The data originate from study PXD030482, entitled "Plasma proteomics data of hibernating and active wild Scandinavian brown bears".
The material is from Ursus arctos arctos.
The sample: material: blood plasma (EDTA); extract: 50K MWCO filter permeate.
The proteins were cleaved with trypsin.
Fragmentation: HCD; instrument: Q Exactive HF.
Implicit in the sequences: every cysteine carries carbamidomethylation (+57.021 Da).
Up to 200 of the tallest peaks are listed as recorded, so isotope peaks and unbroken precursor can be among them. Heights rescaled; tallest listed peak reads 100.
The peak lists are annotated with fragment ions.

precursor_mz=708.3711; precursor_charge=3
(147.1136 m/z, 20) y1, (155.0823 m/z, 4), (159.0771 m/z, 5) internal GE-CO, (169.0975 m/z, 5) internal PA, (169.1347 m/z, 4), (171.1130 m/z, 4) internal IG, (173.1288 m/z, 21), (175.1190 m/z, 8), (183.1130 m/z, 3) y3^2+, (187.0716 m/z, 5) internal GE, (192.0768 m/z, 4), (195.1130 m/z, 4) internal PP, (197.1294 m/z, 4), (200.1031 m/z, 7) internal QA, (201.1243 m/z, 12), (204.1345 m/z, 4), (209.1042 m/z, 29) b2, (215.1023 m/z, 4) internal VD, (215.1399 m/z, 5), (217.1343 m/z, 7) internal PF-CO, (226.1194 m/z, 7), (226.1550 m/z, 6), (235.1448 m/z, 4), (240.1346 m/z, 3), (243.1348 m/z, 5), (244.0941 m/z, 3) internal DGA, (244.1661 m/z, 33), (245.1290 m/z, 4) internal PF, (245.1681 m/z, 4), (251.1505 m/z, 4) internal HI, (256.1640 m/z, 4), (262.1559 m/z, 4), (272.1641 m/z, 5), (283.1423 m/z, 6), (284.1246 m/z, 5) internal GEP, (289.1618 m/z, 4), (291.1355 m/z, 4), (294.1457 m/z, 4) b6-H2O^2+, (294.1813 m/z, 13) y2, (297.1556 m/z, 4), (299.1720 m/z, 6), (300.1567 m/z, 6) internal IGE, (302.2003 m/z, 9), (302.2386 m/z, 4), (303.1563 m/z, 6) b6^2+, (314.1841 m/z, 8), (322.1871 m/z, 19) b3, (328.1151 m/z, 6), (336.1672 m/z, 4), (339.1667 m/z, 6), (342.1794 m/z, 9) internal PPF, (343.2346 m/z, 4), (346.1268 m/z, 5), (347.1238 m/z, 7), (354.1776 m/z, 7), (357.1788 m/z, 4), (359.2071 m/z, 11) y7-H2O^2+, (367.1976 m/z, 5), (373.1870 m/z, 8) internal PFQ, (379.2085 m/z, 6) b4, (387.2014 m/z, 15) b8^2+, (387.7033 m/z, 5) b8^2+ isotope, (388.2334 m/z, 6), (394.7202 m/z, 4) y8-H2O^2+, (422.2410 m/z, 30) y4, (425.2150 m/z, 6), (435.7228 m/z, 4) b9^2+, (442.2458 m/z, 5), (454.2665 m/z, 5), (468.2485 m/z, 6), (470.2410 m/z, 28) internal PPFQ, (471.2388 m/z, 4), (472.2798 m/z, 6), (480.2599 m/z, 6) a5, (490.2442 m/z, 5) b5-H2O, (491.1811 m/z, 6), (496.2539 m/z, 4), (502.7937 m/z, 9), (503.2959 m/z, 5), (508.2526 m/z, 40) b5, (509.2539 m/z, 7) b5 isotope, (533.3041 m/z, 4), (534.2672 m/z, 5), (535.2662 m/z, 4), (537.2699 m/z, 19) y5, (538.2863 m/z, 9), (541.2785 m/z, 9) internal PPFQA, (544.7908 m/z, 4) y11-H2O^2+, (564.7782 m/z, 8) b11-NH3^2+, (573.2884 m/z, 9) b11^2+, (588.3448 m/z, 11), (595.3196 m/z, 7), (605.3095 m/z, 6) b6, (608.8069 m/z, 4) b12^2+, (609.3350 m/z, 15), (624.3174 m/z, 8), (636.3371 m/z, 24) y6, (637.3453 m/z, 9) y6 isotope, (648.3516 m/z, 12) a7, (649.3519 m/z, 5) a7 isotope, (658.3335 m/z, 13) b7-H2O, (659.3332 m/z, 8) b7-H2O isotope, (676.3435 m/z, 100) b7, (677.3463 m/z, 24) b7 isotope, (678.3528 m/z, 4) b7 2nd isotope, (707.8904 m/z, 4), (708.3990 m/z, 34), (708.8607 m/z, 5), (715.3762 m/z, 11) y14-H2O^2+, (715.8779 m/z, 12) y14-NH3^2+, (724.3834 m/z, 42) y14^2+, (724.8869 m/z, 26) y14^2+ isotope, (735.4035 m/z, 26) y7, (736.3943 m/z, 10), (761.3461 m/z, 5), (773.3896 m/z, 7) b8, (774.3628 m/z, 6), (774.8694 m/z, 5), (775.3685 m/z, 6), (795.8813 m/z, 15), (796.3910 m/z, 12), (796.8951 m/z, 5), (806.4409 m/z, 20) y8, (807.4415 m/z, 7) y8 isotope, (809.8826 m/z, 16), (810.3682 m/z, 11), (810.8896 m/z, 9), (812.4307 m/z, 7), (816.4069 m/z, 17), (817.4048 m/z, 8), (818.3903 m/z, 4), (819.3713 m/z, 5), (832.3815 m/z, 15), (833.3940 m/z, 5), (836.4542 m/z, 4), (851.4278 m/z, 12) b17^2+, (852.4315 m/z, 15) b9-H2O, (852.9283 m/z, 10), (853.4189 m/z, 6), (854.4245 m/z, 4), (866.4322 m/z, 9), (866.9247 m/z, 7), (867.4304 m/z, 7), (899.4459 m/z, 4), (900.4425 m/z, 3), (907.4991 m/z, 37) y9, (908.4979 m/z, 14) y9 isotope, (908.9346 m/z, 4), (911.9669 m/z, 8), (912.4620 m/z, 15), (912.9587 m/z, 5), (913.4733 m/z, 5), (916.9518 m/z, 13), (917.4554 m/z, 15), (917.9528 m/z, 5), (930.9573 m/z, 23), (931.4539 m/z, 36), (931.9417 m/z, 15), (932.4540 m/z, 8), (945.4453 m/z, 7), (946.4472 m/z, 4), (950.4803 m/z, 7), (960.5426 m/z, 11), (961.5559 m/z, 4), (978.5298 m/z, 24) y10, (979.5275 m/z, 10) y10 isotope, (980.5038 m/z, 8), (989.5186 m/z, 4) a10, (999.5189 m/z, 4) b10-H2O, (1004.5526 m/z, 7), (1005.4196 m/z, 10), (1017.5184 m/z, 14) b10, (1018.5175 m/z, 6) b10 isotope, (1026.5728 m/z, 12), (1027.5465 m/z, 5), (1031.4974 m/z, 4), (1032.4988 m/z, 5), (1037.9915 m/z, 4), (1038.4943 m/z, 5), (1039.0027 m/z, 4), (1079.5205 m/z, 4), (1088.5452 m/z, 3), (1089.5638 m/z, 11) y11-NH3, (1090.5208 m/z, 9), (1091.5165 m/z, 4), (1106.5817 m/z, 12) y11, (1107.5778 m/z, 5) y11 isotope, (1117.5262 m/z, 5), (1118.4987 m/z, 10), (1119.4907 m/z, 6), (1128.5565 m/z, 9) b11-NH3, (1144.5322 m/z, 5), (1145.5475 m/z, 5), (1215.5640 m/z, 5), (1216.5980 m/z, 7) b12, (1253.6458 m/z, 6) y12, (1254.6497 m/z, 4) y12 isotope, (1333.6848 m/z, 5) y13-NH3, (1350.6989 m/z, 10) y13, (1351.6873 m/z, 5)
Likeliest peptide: AHIGEPAPPFQATAVVDGAFK (0.99)
Precursor error: +3.2 ppm | Share of listed intensity explained: 50% | Backbone bonds with an ion: 19 of 20 | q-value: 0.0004